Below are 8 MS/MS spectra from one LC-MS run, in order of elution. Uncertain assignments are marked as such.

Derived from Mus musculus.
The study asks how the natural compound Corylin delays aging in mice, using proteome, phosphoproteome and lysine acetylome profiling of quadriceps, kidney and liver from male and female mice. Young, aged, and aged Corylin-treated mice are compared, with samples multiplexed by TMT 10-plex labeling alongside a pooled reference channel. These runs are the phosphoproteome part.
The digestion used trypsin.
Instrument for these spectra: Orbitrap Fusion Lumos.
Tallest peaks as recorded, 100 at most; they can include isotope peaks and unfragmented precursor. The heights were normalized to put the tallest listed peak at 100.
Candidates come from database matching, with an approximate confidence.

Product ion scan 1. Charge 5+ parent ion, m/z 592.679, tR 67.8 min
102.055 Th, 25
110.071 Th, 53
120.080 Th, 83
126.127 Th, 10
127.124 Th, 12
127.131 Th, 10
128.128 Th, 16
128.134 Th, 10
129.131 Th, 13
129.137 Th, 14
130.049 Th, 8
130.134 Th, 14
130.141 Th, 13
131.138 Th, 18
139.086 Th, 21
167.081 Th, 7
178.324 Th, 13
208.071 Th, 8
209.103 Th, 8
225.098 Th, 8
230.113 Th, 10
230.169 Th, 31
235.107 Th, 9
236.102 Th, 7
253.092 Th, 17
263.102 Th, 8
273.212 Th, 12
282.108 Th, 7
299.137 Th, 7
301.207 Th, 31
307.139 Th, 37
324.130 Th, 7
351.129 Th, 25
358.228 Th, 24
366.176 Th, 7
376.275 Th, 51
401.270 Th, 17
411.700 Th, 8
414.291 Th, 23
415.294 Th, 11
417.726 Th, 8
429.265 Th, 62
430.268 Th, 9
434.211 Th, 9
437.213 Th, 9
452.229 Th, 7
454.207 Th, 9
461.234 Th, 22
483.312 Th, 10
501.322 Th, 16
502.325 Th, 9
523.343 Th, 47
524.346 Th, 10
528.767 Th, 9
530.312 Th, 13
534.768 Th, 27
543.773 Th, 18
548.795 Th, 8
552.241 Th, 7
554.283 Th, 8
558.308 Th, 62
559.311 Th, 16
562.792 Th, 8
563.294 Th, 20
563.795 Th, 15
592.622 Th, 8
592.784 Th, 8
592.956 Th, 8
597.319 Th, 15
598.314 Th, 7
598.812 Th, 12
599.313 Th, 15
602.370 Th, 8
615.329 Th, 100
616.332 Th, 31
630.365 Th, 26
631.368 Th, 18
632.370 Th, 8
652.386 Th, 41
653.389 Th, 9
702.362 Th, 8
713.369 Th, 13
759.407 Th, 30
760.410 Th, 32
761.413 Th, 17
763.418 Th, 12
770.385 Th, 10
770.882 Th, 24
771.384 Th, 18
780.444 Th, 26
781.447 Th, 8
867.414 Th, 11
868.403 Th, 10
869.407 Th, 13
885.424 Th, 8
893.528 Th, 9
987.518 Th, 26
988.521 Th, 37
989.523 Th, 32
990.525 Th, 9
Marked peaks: y1 (376.28) | y2 (523.34) | y3 (652.39) | y4 (780.44) | y5 (893.53) | b1 (301.21) | b2 (358.23) | b3 (429.27) | b4 (558.31) | b5 (615.33) | b6 (702.36) | y4-NH3 (763.42) | b5-H2O (597.32) | b8-H3PO4 (885.42) | a1 (273.21) | a3 (401.27) | a4 (530.31) | E immonium (102.06) | F immonium (120.08) | intact tag (230.17) | reporter ion (126.13) | reporter ion (127.12) | reporter ion (127.13) | reporter ion (128.13) | reporter ion (128.13) | reporter ion (129.13) | reporter ion (129.14) | reporter ion (130.13) | reporter ion (130.14) | reporter ion (131.14) | b3 13C (430.27) | y2 13C (524.35) | b4 13C (559.31) | b5 13C (616.33) | y3 13C (653.39) | y4 13C (781.45)
What it could be: {"(tmt)-AGAEGSS(ph)NVFSMFDQTQIQEFK(tmt)": "likely", "(tmt)-AGAEGSSNVFS(ph)MFDQTQIQEFK(tmt)": "long shot", "(tmt)-AGAEGS(ph)SNVFSMFDQTQIQEFK(tmt)": "long shot"}
Species: Mus musculus

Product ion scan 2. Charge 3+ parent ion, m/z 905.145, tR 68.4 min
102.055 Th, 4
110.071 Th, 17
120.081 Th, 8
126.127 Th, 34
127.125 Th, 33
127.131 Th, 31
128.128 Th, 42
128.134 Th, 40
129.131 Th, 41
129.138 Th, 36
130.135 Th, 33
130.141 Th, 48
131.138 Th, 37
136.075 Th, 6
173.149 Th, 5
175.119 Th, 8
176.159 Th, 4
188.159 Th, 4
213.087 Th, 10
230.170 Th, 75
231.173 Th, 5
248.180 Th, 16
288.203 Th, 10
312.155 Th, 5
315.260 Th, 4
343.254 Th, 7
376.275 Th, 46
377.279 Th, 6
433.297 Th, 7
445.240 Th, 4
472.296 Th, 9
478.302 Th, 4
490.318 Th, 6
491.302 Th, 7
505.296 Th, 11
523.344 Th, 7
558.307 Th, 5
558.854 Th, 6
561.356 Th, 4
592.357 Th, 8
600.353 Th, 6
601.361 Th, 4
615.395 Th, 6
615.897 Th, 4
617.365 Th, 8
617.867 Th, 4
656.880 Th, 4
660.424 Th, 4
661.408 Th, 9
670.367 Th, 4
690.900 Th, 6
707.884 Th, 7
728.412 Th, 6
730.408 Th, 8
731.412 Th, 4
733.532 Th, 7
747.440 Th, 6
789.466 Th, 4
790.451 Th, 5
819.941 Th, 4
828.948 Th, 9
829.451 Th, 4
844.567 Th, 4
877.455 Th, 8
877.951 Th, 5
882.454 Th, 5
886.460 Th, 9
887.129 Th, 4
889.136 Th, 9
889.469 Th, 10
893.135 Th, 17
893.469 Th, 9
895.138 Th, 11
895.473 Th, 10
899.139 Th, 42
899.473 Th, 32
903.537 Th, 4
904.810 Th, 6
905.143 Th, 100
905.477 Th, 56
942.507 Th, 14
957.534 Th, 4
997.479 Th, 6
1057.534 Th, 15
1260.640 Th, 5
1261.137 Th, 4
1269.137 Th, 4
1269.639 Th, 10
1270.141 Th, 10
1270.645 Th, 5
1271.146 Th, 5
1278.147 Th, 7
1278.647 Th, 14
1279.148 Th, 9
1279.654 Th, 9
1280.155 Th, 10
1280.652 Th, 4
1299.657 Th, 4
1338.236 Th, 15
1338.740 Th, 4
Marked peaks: y1 (376.28) | y2 (733.53) | y8++ (707.88) | y10++ (828.95) | y11++ (886.46) | b1 (343.25) | b2 (472.30) | b3 (600.35) | b4 (728.41) | b6 (942.51) | b7 (1057.53) | b9 (1299.66) | y3-H2O (844.57) | y7-H2O++ (670.37) | y10-H2O++ (819.94) | y11-H2O++ (877.46) | a1 (315.26) | p-H2O+++ (899.14) | p+++ (905.14) | E immonium (102.06) | intact tag (230.17) | reporter ion (126.13) | reporter ion (127.13) | reporter ion (127.13) | reporter ion (128.13) | reporter ion (128.13) | reporter ion (129.13) | reporter ion (129.14) | reporter ion (130.14) | reporter ion (130.14) | reporter ion (131.14) | intact tag 13C (231.17) | y1 13C (377.28) | b3 13C (601.36) | y10++ 13C (829.45) | y11-H2O++ 13C (877.95) | p-H2O+++ 13C (899.47) | p+++ 13C (905.48)
What it could be: {"(tmt)-LEQQVDDLEGSLEQEK(tmt)K(tmt) plus a potassium ion in place of a proton (+37.956 Da), site not determined": "very likely"}

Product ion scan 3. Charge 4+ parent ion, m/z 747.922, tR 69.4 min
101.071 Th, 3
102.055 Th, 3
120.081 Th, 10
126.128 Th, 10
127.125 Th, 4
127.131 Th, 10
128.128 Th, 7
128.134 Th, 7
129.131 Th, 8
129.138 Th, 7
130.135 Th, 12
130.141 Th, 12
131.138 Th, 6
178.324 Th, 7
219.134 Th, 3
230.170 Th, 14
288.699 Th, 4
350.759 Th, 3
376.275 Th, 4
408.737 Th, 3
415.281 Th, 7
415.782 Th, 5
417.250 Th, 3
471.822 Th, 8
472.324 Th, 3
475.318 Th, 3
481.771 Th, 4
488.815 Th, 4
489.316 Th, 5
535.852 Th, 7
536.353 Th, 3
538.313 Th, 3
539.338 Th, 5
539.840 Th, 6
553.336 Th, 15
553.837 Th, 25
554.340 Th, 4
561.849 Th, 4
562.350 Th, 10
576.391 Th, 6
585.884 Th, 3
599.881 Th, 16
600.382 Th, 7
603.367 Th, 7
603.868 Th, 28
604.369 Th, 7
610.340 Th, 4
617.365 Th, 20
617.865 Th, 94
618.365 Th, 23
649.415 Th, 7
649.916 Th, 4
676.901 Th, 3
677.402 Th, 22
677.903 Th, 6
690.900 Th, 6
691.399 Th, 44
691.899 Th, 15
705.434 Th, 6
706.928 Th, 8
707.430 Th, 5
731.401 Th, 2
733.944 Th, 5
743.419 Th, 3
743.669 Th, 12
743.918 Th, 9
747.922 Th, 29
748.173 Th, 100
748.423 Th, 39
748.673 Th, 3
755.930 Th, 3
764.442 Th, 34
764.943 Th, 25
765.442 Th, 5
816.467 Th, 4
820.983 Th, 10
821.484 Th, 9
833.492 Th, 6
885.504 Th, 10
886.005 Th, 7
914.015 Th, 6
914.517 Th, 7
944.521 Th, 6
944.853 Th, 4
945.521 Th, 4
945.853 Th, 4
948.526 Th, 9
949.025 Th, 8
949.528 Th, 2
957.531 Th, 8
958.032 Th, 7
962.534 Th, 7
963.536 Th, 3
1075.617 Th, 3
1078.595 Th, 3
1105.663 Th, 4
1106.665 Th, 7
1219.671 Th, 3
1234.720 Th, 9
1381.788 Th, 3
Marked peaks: y1 (376.28) | y2 (576.39) | y2++ (288.70) | y3 (705.43) | y4 (833.49) | y4++ (417.25) | y5 (962.53) | y5++ (481.77) | y6 (1075.62) | y6++ (538.31) | y8 (1219.67) | y8++ (610.34) | y10++ (731.40) | b2++ (350.76) | b4++ (471.82) | b5++ (535.85) | b6++ (599.88) | b7++ (649.42) | b8++ (706.93) | b9++ (764.44) | b10++ (820.98) | b11++ (885.50) | b12++ (914.02) | b13++ (957.53) | b15++ (1078.60) | y4-NH3 (816.47) | y4-NH3++ (408.74) | y5-H2O (944.52) | b9-NH3++ (755.93) | b13-H2O++ (948.53) | p-H2O++++ (743.42) | p-NH3++++ (743.67) | p++++ (747.92) | Q immonium (101.07) | E immonium (102.06) | intact tag (230.17) | reporter ion (126.13) | reporter ion (127.13) | reporter ion (127.13) | reporter ion (128.13) | reporter ion (128.13) | reporter ion (129.13) | reporter ion (129.14) | reporter ion (130.14) | reporter ion (130.14) | reporter ion (131.14) | b4++ 13C (472.32) | b5++ 13C (536.35) | b6++ 13C (600.38) | b7++ 13C (649.92) | b8++ 13C (707.43) | p-NH3++++ 13C (743.92) | p++++ 13C (748.17) | p++++ 13C2 (748.42) | p++++ 13C3 (748.67) | b9++ 13C (764.94) | b9++ 13C2 (765.44) | b10++ 13C (821.48) | b11++ 13C (886.01) | b12++ 13C (914.52) | y5-H2O 13C (945.52) | b13-H2O++ 13C (949.03) | b13-H2O++ 13C2 (949.53) | b13++ 13C (958.03) | y5 13C (963.54)
What it could be: {"(tmt)-IK(tmt)LEQQVDDLEGSLEQEK(lac)K(tmt)": "likely"}

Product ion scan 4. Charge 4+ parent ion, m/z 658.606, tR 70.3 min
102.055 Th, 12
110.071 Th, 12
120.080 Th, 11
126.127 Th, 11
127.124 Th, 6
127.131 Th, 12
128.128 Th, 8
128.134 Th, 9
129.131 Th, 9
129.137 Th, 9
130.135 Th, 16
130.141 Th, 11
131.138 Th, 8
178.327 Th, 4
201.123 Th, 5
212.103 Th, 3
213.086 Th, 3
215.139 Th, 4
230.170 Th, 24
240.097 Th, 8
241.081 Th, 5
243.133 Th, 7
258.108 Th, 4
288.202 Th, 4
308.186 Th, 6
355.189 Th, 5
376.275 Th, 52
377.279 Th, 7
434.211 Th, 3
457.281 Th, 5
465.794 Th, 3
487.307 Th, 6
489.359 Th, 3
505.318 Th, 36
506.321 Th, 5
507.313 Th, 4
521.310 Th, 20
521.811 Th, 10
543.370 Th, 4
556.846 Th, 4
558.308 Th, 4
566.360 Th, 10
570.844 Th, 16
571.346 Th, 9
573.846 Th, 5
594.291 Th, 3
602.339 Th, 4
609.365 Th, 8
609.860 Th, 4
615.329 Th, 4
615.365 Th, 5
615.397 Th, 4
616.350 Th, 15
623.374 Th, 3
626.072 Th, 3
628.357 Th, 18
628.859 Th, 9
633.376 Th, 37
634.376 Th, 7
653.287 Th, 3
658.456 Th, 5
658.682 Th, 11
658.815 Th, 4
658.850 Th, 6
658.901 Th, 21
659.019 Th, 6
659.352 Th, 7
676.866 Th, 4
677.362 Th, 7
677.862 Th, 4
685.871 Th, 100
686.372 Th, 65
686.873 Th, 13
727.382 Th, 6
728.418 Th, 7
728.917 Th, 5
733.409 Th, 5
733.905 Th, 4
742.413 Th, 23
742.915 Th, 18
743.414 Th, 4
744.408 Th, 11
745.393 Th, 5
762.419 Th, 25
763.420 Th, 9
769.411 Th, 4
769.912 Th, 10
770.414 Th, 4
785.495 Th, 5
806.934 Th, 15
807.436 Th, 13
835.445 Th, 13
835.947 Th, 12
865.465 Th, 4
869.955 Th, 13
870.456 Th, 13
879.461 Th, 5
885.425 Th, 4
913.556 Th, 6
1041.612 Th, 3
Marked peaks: y1 (376.28) | y2 (505.32) | y3 (633.38) | y4 (762.42) | b2 (543.37) | b4 (785.50) | b5 (913.56) | b5++ (457.28) | b6 (1041.61) | b6++ (521.31) | b7++ (570.84) | b8++ (628.36) | b9++ (685.87) | b10++ (742.41) | b11++ (806.93) | b12++ (835.45) | y2-H2O (487.31) | y3-H2O (615.37) | y3-NH3 (616.35) | y3-H2O++ (308.19) | y4-H2O (744.41) | y4-NH3 (745.39) | b9-H2O++ (676.87) | b9-NH3++ (677.36) | b10-H2O++ (733.41) | b13-H2O++ (869.96) | internal SL (201.12) | internal LE-CO (215.14) | internal EQ-H2O (240.10) | internal LE (243.13) | internal EQ (258.11) | E immonium (102.06) | intact tag (230.17) | reporter ion (126.13) | reporter ion (127.12) | reporter ion (127.13) | reporter ion (128.13) | reporter ion (128.13) | reporter ion (129.13) | reporter ion (129.14) | reporter ion (130.14) | reporter ion (130.14) | reporter ion (131.14) | y1 13C (377.28) | y2 13C (506.32) | b6++ 13C (521.81) | b7++ 13C (571.35) | b8++ 13C (628.86) | y3 13C (634.38) | b9-NH3++ 13C (677.86) | b9++ 13C (686.37) | b9++ 13C2 (686.87) | b10-H2O++ 13C (733.91) | b10++ 13C (742.92) | b10++ 13C2 (743.41) | y4 13C (763.42) | b11++ 13C (807.44) | b12++ 13C (835.95) | b13-H2O++ 13C (870.46)
What it could be: {"(tmt)-IK(lac)LEQQVDDLEGSLEQEK(tmt)": "likely"}

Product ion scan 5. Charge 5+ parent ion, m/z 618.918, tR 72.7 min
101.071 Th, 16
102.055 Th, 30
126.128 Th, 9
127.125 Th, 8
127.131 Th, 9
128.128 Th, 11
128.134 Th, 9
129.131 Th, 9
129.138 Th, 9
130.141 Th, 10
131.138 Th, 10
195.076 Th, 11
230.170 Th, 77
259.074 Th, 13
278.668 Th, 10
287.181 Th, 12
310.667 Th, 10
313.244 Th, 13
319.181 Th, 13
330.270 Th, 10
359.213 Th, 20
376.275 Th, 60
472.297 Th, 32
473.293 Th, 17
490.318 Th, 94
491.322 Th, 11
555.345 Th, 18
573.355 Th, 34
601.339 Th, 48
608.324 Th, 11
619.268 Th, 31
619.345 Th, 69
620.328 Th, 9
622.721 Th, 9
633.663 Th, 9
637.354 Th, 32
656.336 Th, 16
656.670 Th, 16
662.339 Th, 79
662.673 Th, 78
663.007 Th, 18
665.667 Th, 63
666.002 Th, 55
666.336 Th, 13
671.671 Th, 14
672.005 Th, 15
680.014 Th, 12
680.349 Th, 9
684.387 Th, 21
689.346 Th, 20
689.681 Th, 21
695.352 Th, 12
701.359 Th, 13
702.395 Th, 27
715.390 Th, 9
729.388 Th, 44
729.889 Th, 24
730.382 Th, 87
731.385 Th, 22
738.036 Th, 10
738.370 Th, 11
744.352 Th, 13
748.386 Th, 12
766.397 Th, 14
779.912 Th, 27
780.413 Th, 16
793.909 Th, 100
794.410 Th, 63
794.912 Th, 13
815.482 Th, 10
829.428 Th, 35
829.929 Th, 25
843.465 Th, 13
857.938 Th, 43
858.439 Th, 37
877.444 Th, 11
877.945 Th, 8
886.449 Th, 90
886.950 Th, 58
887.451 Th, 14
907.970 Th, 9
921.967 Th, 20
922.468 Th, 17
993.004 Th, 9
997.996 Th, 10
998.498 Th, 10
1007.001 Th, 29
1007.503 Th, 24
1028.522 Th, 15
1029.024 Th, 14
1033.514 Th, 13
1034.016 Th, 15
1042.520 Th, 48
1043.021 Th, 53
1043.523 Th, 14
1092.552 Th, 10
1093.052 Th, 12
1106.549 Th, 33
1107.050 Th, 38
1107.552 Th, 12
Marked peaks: y1 (376.28) | y2 (490.32) | y3 (637.35) | y3++ (319.18) | y4 (766.40) | b1 (359.21) | b2 (472.30) | b3 (601.34) | b4 (730.38) | b5 (843.47) | b8++ (608.32) | b10++ (729.39) | b11++ (793.91) | b12++ (829.43) | b13++ (857.94) | b14++ (886.45) | b15++ (921.97) | b17++ (1007.00) | b18++ (1042.52) | b19++ (1106.55) | y2-NH3 (473.29) | y3-CH4SO (573.36) | y3-H2O (619.35) | y3-CH4SO++ (287.18) | y3-NH3++ (310.67) | y4-CH4SO (702.40) | y4-H2O (748.39) | y5-CH4SO (815.48) | b14-H2O++ (877.44) | b17-H2O++ (998.00) | b18-H2O++ (1033.51) | Q immonium (101.07) | E immonium (102.06) | intact tag (230.17) | reporter ion (126.13) | reporter ion (127.13) | reporter ion (127.13) | reporter ion (128.13) | reporter ion (128.13) | reporter ion (129.13) | reporter ion (129.14) | reporter ion (130.14) | reporter ion (131.14) | y2 13C (491.32) | b10++ 13C (729.89) | b4 13C (731.39) | b11++ 13C (794.41) | b11++ 13C2 (794.91) | b12++ 13C (829.93) | b13++ 13C (858.44) | b14-H2O++ 13C (877.95) | b14++ 13C (886.95) | b14++ 13C2 (887.45) | b15++ 13C (922.47) | b17-H2O++ 13C (998.50) | b17++ 13C (1007.50) | b18-H2O++ 13C (1034.02) | b18++ 13C (1043.02) | b18++ 13C2 (1043.52) | b19++ 13C (1107.05) | b19++ 13C2 (1107.55)
What it could be: {"(tmt)-ELEEISERLEEAGGAT(-h2o)SAQIEM(ox)NK(tmt)": "likely", "(tmt)-ELEEISERLEEAGGATS(-h2o)AQIEM(ox)NK(tmt)": "long shot"}

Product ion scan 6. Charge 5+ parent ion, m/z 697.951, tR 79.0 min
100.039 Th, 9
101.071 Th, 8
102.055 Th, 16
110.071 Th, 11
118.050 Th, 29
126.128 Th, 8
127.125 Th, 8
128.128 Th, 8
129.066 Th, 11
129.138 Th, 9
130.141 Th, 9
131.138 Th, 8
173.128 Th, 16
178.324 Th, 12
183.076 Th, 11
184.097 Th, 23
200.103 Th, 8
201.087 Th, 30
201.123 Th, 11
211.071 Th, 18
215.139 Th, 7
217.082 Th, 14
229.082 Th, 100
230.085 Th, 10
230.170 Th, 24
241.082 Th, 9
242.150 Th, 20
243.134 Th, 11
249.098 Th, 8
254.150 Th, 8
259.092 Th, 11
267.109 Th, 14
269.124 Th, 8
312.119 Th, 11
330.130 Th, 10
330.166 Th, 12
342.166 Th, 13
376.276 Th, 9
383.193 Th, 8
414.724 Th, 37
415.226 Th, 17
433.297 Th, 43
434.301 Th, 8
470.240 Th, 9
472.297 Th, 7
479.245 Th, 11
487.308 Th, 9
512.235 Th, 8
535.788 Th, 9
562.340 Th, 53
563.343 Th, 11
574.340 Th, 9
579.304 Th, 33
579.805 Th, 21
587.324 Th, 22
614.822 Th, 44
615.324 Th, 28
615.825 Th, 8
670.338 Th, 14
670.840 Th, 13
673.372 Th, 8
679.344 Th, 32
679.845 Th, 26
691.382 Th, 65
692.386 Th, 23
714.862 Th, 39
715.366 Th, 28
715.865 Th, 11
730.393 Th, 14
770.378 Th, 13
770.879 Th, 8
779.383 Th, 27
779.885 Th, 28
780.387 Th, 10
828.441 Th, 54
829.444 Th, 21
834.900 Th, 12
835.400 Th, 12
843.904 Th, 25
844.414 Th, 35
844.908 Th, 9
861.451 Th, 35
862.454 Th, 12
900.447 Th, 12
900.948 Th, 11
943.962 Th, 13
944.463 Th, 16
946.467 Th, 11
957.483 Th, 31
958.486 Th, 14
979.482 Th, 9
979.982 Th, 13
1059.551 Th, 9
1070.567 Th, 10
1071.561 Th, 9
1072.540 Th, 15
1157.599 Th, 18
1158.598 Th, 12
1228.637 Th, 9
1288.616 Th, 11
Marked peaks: y1 (376.28) | y2 (433.30) | y3 (562.34) | y4 (691.38) | y5 (828.44) | y5++ (414.72) | y6 (957.48) | y6++ (479.25) | y7 (1070.57) | y7++ (535.79) | y8 (1157.60) | y8++ (579.30) | y9 (1228.64) | y9++ (614.82) | y10++ (679.34) | y11++ (714.86) | y12++ (779.38) | y13++ (843.90) | y14++ (900.45) | y15++ (943.96) | y16++ (979.48) | y4-H2O (673.37) | y6-H2O++ (470.24) | y10-H2O++ (670.34) | y12-H2O++ (770.38) | y13-H2O++ (834.90) | internal SL-CO (173.13) | internal EA-H2O (183.08) | internal QA (200.10) | internal EA (201.09) | internal SL (201.12) | internal EL-CO (215.14) | internal SE (217.08) | internal EE-H2O (241.08) | internal LQ (242.15) | internal EL (243.13) | internal EH-H2O (249.10) | internal EE (259.09) | internal EH (267.11) | internal EEA-H2O (312.12) | internal EEA (330.13) | internal SEL (330.17) | Q immonium (101.07) | E immonium (102.06) | H immonium (110.07) | intact tag (230.17) | reporter ion (126.13) | reporter ion (127.13) | reporter ion (128.13) | reporter ion (129.14) | reporter ion (130.14) | reporter ion (131.14) | y5++ 13C (415.23) | y2 13C (434.30) | y3 13C (563.34) | y8++ 13C (579.81) | y9++ 13C (615.32) | y9++ 13C2 (615.83) | y10-H2O++ 13C (670.84) | y10++ 13C (679.85) | y4 13C (692.39) | y11++ 13C (715.37) | y11++ 13C2 (715.87) | y12-H2O++ 13C (770.88) | y12++ 13C (779.89) | y12++ 13C2 (780.39) | y5 13C (829.44) | y13-H2O++ 13C (835.40) | y14++ 13C (900.95) | y15++ 13C (944.46) | y6 13C (958.49) | y16++ 13C (979.98) | y8 13C (1158.60)
What it could be: {"(tmt)-QIDQEK(succ)SELQASLEEAEASLEHEEGK(tmt)": "very likely"}
Mods: a TMT 6/10/11-plex tag on the N-terminus, succinylation on K6 and a TMT 6/10/11-plex tag on K26
Explained intensity: 74%
Species: Mus musculus

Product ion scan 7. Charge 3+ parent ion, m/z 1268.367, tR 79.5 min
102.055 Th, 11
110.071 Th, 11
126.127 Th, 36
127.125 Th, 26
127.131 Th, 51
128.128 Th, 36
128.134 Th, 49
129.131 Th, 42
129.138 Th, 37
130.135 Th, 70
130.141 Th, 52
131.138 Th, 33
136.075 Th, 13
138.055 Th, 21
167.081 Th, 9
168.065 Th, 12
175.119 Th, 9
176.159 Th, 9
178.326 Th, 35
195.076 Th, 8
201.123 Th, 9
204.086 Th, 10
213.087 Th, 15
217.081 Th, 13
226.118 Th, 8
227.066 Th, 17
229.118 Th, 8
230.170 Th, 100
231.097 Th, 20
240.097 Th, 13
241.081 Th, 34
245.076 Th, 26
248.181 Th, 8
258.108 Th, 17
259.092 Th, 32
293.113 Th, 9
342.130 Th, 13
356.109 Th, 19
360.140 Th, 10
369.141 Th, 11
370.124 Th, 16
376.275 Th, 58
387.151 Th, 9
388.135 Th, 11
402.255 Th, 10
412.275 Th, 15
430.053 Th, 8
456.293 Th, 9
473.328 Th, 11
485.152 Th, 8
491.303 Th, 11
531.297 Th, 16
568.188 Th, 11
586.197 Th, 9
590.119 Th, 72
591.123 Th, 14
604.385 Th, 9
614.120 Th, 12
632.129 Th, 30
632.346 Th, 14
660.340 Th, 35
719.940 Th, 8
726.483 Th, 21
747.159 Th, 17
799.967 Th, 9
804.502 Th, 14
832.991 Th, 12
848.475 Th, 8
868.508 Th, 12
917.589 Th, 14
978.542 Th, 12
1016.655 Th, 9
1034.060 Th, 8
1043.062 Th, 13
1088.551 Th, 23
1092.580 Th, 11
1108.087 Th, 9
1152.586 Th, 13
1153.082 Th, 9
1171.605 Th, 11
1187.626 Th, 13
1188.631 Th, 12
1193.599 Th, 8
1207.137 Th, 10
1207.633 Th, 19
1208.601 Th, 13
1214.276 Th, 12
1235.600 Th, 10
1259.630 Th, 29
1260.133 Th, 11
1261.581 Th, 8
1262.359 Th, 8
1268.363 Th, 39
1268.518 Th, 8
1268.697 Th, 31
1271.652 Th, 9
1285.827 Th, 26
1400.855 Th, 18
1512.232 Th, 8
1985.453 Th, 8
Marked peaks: y1 (376.28) | y2 (491.30) | y3 (604.39) | y5 (804.50) | y6 (917.59) | y7 (1016.66) | y10 (1285.83) | y11 (1400.86) | b2 (402.26) | b3 (531.30) | b4 (660.34) | b11 (1261.58) | b17++ (1088.55) | b18++ (1152.59) | b20++ (1259.63) | b19-NH3++ (1193.60) | a4 (632.35) | p-H2O+++ (1262.36) | p+++ (1268.36) | internal TEE-H2O (342.13) | internal TEE (360.14) | E immonium (102.06) | intact tag (230.17) | reporter ion (126.13) | reporter ion (127.13) | reporter ion (127.13) | reporter ion (128.13) | reporter ion (128.13) | reporter ion (129.13) | reporter ion (129.14) | reporter ion (130.14) | reporter ion (130.14) | reporter ion (131.14) | b18++ 13C (1153.08) | b20++ 13C (1260.13) | p+++ 13C (1268.70)
What it could be: {"(tmt)-ATEEPSGTGSDELIK(tmt)SDQVN(deam)GVLVLSLLDK(tmt)": "very likely"}
Mods: a TMT 6/10/11-plex tag on the N-terminus, a TMT 6/10/11-plex tag on K15, deamidation on N20 and a TMT 6/10/11-plex tag on K30
Explained intensity: 52%
Species: Mus musculus

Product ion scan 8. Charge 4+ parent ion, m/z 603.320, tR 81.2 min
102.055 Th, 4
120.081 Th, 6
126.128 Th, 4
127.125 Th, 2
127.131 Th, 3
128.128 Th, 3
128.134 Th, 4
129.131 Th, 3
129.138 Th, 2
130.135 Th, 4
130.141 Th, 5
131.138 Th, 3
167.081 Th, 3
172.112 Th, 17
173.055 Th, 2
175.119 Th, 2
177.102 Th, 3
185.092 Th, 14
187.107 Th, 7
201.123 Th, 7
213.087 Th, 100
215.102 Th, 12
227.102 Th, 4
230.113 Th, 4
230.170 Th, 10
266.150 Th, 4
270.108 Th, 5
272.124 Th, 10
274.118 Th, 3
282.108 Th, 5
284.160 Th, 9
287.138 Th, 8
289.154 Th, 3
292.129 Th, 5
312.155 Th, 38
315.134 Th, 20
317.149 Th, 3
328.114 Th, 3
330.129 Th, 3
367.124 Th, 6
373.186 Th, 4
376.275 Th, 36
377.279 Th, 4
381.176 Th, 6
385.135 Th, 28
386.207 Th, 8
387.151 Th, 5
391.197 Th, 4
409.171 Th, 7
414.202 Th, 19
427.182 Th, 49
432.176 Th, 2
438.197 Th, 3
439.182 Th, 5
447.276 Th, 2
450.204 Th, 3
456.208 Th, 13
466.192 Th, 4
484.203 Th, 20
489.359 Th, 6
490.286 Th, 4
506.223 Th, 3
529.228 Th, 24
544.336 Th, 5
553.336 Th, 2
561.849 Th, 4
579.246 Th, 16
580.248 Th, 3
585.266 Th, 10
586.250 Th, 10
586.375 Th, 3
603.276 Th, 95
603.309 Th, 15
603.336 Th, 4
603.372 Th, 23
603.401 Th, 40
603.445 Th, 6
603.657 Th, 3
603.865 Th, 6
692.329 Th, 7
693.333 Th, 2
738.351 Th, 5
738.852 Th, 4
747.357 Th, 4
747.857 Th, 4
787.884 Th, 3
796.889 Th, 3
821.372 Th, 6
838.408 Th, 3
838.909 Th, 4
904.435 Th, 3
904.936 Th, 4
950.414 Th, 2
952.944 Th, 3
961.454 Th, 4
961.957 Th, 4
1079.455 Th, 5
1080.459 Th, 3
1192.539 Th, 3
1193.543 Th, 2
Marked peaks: y1 (376.28) | y2 (489.36) | b2 (450.20) | b3 (579.25) | b4 (692.33) | b5 (821.37) | b6 (950.41) | b7 (1079.46) | b8 (1192.54) | b10++ (747.36) | b11++ (796.89) | b13++ (904.44) | b14++ (961.45) | y3-NH3 (586.38) | b10-H2O++ (738.35) | b11-H2O++ (787.88) | b12-H2O++ (838.41) | b14-NH3++ (952.94) | E immonium (102.06) | intact tag (230.17) | reporter ion (126.13) | reporter ion (127.13) | reporter ion (127.13) | reporter ion (128.13) | reporter ion (128.13) | reporter ion (129.13) | reporter ion (129.14) | reporter ion (130.14) | reporter ion (130.14) | reporter ion (131.14) | y1 13C (377.28) | b3 13C (580.25) | b4 13C (693.33) | b10-H2O++ 13C (738.85) | b10++ 13C (747.86) | b12-H2O++ 13C (838.91) | b13++ 13C (904.94) | b14++ 13C (961.96) | b7 13C (1080.46) | b8 13C (1193.54)
What it could be: {"(tmt)-C(mmts)AELEEELK(lac)TVTNNLK(tmt)": "toss-up"}